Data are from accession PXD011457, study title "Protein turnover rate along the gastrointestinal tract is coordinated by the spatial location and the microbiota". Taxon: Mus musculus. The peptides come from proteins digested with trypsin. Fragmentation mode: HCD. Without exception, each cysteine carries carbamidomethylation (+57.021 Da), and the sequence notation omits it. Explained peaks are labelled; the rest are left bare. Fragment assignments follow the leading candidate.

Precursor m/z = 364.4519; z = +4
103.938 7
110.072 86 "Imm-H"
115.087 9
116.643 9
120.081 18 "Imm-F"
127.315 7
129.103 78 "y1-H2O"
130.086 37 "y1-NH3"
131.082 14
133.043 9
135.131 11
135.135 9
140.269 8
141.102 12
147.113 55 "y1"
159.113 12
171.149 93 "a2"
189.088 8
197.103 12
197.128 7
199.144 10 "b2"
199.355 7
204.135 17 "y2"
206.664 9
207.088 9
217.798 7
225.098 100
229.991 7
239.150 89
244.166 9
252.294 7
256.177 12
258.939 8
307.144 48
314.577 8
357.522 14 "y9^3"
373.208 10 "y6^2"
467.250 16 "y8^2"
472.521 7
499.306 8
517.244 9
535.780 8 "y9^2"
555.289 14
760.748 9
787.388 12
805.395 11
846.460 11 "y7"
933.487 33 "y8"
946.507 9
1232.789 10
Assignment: VVVSHSTHRTFGK 0.99
PTMs: none
Elemental formula: C64H103N21O18
Mass error: -0.3 ppm
Share of listed intensity explained: 47%
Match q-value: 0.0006
Source protein: Eukaryotic translation initiation factor 3 subunit M (Eif3m, Q99JX4)
Residues: 332-344
Organism: Mus musculus
Residues the ladder does not order: V3-S4, H8-F11